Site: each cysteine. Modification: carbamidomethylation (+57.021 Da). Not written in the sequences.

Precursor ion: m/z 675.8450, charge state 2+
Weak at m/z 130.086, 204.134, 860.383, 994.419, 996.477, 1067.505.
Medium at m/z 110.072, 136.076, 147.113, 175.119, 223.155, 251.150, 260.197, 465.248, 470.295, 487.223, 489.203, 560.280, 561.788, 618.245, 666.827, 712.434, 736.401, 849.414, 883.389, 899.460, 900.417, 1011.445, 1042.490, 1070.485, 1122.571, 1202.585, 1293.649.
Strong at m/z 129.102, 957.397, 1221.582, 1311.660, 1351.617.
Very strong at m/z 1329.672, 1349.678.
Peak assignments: 175.119 y1; 996.477 y9; 1067.505 y10; 136.076 imm(Y)
Top hit: VALAYNEAVSTGR, medium; else GWRRFCVANGK, very low
Another sequence also explains some of the peaks.

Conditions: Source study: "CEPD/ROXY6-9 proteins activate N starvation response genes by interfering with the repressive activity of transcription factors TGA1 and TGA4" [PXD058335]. This one is from Arabidopsis thaliana. The sample: strain: Col-0; material: root; treatment: biotin 150 µM, 1 h; extract: streptavidin pull-down of biotinylated proteins. Proteins were cut into peptides with trypsin. What were the spectra measured on? Q Exactive HF. Fragments with a clear isotope pattern were recalculated as singly charged ions.